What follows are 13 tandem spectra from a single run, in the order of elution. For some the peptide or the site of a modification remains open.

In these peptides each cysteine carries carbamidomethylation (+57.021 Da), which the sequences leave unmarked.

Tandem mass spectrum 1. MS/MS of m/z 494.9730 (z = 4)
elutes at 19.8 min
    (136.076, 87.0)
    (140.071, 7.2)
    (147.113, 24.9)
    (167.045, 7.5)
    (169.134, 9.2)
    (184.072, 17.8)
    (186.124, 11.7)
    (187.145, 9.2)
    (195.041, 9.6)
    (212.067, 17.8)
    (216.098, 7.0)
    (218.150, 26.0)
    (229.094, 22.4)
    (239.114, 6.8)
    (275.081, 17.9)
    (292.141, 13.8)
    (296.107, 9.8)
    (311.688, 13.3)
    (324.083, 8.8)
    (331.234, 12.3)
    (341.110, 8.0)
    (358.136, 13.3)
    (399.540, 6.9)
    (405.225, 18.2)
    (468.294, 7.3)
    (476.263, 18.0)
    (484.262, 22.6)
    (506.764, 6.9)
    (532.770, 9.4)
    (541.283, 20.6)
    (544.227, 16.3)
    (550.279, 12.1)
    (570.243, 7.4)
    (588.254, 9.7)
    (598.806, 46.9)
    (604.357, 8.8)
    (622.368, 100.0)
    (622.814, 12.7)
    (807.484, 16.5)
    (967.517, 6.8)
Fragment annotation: 147.113 -> y1 | 218.150 -> y2 | 331.234 -> y3 | 468.294 -> y4 | 622.368 -> y6 | 311.688 -> y6²⁺ | 807.484 -> y8 | 967.517 -> y9 | 484.262 -> y9²⁺ | 541.283 -> y10²⁺ | 622.814 -> y11²⁺ | 229.094 -> b2 | 358.136 -> b3 | 532.770 -> y10-NH3²⁺ | 212.067 -> b2-NH3 | 341.110 -> b3-NH3 | 186.124 -> internal GK | 216.098 -> internal TN | 275.081 -> internal NC | 292.141 -> internal PGH | 405.225 -> internal PGHL | 476.263 -> internal PGHLA | 136.076 -> imm(Y)
ID: NNETNCYNCGKPGHLAK
Match confidence: firm, 99%
Could also be: none close
Modifications: only the fixed ones | Monoisotopic mass: 1975.8629 Da

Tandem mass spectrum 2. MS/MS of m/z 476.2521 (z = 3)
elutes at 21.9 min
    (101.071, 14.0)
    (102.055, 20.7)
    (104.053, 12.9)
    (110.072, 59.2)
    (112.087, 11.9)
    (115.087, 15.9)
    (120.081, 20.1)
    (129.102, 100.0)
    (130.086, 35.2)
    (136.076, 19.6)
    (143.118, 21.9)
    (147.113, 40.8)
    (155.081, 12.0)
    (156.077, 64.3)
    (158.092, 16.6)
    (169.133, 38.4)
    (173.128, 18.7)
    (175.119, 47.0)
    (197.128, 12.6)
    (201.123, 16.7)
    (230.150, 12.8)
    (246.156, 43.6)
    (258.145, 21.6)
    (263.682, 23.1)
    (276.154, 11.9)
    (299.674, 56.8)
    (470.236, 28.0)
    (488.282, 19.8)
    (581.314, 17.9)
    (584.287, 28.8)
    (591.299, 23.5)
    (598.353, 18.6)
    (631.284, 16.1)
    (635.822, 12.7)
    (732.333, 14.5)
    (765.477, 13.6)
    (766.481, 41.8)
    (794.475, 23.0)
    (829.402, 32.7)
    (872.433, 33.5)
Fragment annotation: 175.119 -> y1 | 246.156 -> y2 | 488.282 -> y4 | 829.402 -> y7 | 635.822 -> y11²⁺ | 299.674 -> b5²⁺ | 470.236 -> b8²⁺ | 591.299 -> b10²⁺ | 158.092 -> y1-NH3 | 581.314 -> b5-NH3 | 102.055 -> imm(E) | 112.087 -> imm(R-NH3)
ID: RAVRDPEDLEAR
Match confidence: good, 90%
Could also be: none close
Modifications: none | Monoisotopic mass: 1425.7324 Da

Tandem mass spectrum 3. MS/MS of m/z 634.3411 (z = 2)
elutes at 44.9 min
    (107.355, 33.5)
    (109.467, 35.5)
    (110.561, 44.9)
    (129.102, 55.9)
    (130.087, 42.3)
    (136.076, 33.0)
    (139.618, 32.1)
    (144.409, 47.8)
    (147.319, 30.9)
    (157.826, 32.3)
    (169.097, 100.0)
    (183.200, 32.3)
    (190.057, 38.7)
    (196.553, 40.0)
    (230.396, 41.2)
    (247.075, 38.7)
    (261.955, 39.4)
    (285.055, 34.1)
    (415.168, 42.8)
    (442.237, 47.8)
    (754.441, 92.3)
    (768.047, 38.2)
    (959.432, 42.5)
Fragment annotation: 754.441 -> y7 | 247.075 -> b2 | 415.168 -> b4 | 129.102 -> y1-H2O | 130.087 -> y1-NH3
ID: DMPAVPADVKPK
Match confidence: good, 90%
Could also be: none close
Modifications: none | Monoisotopic mass: 1266.6642 Da

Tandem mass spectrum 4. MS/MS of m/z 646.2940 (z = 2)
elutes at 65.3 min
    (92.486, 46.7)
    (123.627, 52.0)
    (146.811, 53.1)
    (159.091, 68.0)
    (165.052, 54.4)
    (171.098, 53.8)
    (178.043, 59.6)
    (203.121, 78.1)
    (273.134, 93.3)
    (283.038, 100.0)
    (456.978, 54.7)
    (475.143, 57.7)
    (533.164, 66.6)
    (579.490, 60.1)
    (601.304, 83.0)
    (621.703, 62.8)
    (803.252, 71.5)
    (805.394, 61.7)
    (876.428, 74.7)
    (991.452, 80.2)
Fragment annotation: 601.304 -> y7 | 805.394 -> y9 | 876.428 -> y10 | 991.452 -> y11 | 273.134 -> a2 | 159.091 -> imm(W)
ID: NWDAGFGGPGASR
Match confidence: good, 90%
Could also be: none close
Modifications: none | Monoisotopic mass: 1290.5741 Da

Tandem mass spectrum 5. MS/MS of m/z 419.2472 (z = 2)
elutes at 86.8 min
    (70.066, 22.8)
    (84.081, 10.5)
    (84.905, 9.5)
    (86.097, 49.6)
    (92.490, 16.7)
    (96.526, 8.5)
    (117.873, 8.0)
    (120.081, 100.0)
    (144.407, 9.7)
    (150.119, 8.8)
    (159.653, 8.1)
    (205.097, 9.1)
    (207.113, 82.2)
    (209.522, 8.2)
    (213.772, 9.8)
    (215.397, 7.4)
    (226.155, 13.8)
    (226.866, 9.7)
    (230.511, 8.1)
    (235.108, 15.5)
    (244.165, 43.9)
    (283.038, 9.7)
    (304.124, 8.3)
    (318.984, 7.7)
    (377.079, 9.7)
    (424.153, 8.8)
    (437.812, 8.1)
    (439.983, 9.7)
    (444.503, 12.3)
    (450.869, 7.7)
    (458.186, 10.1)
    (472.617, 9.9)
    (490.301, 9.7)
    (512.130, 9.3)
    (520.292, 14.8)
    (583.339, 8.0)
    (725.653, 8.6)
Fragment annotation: 244.165 -> y2 | 490.301 -> y4 | 235.108 -> b2 | 226.155 -> y2-H2O | 207.113 -> a2 | 70.066 -> imm(P) | 84.081 -> imm(K-NH3) | 86.097 -> imm(L/I) | 120.081 -> imm(F)
ID: SFLFVPK
Match confidence: good, 85%
Could also be: none close
Modifications: none | Monoisotopic mass: 836.4796 Da

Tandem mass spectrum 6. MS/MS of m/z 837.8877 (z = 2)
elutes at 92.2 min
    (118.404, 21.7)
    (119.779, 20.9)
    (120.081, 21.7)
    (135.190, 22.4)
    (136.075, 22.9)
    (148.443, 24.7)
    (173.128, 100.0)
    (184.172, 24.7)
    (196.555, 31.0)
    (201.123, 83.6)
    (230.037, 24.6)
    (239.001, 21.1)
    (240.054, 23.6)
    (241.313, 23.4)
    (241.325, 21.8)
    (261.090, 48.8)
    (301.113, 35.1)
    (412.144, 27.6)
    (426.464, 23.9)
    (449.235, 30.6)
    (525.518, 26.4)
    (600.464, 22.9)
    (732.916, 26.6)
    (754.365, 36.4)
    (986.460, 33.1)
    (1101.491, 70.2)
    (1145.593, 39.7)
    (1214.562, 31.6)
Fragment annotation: 449.235 -> y4 | 754.365 -> y7 | 986.460 -> y9 | 1101.491 -> y10 | 1214.562 -> y11 | 201.123 -> b2 | 173.128 -> a2 | 261.090 -> internal ME | 120.081 -> imm(F)
ID: TVMEIDTMGTFNTSK
Match confidence: good, 90%
Could also be: none close
Modifications: none | Monoisotopic mass: 1673.7641 Da

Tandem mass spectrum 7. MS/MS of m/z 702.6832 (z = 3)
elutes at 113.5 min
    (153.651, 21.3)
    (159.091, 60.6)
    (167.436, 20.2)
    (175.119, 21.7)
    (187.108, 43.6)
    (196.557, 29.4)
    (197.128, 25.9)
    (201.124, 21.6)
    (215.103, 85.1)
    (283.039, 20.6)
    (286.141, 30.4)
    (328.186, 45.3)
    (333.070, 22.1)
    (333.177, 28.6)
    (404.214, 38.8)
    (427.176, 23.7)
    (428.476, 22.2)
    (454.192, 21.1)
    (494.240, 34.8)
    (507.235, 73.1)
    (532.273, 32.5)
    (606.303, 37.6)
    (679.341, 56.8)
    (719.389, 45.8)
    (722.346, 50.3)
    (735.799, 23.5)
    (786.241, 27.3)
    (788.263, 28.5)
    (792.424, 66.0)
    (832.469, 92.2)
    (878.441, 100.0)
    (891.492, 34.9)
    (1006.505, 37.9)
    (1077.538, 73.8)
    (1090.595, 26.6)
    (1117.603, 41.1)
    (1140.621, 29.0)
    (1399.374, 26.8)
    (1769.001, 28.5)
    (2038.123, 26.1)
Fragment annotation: 333.177 -> y3 | 404.214 -> y4 | 532.273 -> y5 | 679.341 -> y6 | 792.424 -> y7 | 891.492 -> y8 | 1090.595 -> y10
ID: GIQEGTVESDAQVLFQAGEK
Match confidence: good, 90%
Could also be: none close
Modifications: none | Monoisotopic mass: 2105.0277 Da

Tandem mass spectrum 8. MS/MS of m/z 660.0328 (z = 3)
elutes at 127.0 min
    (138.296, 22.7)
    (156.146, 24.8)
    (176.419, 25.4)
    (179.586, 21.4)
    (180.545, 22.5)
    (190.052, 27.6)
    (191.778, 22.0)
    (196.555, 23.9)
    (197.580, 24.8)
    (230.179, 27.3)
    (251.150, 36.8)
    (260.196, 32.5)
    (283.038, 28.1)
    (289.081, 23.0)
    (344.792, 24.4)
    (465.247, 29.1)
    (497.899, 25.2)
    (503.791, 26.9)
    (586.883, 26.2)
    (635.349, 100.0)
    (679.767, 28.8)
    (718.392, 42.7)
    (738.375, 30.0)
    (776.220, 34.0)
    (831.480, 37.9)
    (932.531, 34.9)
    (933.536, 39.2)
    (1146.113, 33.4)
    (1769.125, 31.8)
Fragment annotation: 260.196 -> y2 | 718.392 -> y6 | 831.480 -> y7 | 932.531 -> y8 | 251.150 -> b2 | 465.247 -> b4 | 635.349 -> b6 | 933.536 -> y8 iso1
ID: LHVDGLPGGSLTLSLEELK
Match confidence: good, 90%
Could also be: none close
Modifications: none | Monoisotopic mass: 1977.0783 Da

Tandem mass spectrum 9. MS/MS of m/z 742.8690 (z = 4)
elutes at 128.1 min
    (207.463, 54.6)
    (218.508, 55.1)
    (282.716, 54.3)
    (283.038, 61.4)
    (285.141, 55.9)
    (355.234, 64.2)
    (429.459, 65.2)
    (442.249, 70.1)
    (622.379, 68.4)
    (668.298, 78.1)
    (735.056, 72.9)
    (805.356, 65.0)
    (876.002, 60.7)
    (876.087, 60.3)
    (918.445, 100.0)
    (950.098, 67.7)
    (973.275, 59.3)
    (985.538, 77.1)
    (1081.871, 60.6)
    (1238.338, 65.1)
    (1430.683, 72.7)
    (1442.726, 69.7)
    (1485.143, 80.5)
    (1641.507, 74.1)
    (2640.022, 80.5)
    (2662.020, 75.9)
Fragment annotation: 668.298 -> y5 | 805.356 -> y6 | 918.445 -> y7 | 1430.683 -> y12 | 355.234 -> b3
ID: IIQLGDVNGHSFEQGINEVLHQDSYR
Match confidence: tentative, 60%
Could also be: none close

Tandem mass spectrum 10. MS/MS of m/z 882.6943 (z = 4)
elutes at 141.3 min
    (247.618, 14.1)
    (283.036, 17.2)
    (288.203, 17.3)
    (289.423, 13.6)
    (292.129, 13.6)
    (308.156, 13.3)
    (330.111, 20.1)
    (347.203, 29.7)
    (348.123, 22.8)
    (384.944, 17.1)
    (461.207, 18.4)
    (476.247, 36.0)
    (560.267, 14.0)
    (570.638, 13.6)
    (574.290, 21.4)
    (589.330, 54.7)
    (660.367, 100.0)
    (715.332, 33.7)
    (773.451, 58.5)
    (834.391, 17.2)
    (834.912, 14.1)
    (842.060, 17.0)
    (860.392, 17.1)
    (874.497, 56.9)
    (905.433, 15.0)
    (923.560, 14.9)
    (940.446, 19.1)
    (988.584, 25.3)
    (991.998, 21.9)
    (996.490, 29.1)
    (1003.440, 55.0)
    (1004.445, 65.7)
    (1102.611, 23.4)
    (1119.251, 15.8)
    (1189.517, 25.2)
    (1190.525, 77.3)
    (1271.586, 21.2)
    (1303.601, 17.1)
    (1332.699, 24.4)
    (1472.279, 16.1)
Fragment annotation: 347.203 -> y3 | 476.247 -> y4 | 589.330 -> y5 | 660.367 -> y6 | 773.451 -> y7 | 874.497 -> y8 | 1102.611 -> y10 | 1332.699 -> y12 | 834.391 -> b16²⁺ | 905.433 -> b18²⁺ | 996.490 -> b20-H2O²⁺
ID: THTEGVTIGNHTPHGQAASIWTEDLTLALETAR
Match confidence: good, 90%
Could also be: none close
Modifications: none | Monoisotopic mass: 3526.7441 Da
Probably mixed in: DMTLLWGSGSPPCWR [z=2] - 348.123 -> b3 | 461.207 -> b4 | 574.290 -> b5 | 715.332 -> y5 | 1003.440 -> y9 | 1189.517 -> y10

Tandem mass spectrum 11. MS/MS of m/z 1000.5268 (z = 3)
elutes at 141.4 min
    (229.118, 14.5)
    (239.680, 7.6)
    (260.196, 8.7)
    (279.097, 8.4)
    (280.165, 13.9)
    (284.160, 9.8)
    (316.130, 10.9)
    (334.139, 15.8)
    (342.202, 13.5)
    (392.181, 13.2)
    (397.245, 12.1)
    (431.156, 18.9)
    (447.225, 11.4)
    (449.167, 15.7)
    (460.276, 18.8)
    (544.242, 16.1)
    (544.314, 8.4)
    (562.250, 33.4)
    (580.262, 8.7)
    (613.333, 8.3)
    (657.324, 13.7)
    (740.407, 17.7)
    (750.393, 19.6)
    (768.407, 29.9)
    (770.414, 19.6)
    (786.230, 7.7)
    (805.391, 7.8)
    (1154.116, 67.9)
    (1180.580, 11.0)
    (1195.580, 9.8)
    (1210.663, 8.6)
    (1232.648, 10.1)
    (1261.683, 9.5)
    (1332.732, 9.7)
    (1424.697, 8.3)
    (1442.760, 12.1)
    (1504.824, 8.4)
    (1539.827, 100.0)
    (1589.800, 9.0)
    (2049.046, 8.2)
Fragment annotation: 260.196 -> y2 | 460.276 -> y4 | 805.391 -> y7 | 1232.648 -> y12 | 1442.760 -> y14 | 1539.827 -> y15 | 770.414 -> y15²⁺ | 1154.116 -> y22²⁺ | 1210.663 -> y23²⁺ | 229.118 -> b2 | 392.181 -> b3 | 580.262 -> b5 | 562.250 -> b5-H2O | 279.097 -> internal DY | 397.245 -> internal PTVV | 544.314 -> internal PTVVF
ID: LDYSTIPTVVFSHPPIGTVGLTEDEAIK
Match confidence: good, 90%
Could also be: none close
Modifications: none | Monoisotopic mass: 2998.5539 Da

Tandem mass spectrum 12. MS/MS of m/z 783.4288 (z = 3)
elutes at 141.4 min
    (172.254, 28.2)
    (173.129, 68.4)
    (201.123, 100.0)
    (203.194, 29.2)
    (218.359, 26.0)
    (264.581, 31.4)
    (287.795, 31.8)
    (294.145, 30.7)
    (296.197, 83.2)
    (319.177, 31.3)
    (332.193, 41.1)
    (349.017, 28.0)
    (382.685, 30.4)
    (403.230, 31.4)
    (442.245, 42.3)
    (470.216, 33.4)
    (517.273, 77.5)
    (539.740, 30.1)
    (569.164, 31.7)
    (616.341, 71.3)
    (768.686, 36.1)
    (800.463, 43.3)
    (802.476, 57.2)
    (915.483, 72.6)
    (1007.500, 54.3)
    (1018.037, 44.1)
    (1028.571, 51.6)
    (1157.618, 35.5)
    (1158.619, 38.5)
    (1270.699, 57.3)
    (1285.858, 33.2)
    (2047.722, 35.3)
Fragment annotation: 332.193 -> y3 | 403.230 -> y4 | 517.273 -> y5 | 616.341 -> y6 | 800.463 -> y8 | 915.483 -> y9 | 1028.571 -> y10 | 1157.618 -> y11 | 1270.699 -> y12 | 1018.037 -> y19²⁺ | 201.123 -> b2 | 296.197 -> b3-H2O | 173.129 -> a2 | 1158.619 -> y11 iso1
ID: ISLYSGDITKLEIDAIVNAANK
Match confidence: firm, 99%
Could also be: none close
Modifications: none | Monoisotopic mass: 2347.2635 Da

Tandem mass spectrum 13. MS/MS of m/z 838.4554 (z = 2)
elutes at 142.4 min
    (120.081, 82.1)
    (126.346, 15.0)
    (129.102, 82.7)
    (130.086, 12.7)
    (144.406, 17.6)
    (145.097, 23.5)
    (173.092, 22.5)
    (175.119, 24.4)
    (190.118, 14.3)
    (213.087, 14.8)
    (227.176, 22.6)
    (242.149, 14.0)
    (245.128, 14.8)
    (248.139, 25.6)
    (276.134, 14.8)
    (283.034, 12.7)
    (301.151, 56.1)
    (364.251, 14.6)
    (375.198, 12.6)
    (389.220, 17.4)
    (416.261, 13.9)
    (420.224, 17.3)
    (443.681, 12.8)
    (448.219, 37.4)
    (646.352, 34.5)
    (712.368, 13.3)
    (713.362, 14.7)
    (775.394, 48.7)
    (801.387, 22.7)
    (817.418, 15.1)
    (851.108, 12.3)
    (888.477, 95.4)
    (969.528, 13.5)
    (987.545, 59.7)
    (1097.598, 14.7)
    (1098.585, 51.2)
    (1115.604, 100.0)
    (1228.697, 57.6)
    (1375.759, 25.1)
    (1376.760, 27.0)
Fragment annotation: 175.119 -> y1 | 416.261 -> y3 | 646.352 -> y5 | 775.394 -> y6 | 888.477 -> y7 | 987.545 -> y8 | 1115.604 -> y9 | 1228.697 -> y10 | 1375.759 -> y11 | 173.092 -> b2 | 301.151 -> b3 | 448.219 -> b4 | 969.528 -> y8-H2O | 1097.598 -> y9-H2O | 1098.585 -> y9-NH3 | 145.097 -> a2 | 420.224 -> a4 | 242.149 -> internal IQ | 248.139 -> internal QF-CO | 276.134 -> internal QF | 389.220 -> internal QFI | 120.081 -> imm(F) | 1376.760 -> y11 iso1
ID: TAQFIQVIETELQR
Match confidence: firm, 99%
Could also be: none close
Modifications: none | Monoisotopic mass: 1674.8941 Da

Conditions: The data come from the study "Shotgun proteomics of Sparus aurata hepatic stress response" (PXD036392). The sample was taken from Sparus aurata. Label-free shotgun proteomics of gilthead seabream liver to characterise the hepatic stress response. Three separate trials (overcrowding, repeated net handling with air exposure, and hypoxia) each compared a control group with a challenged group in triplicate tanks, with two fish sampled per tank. Digestion: trypsin. Spectra from Q Exactive.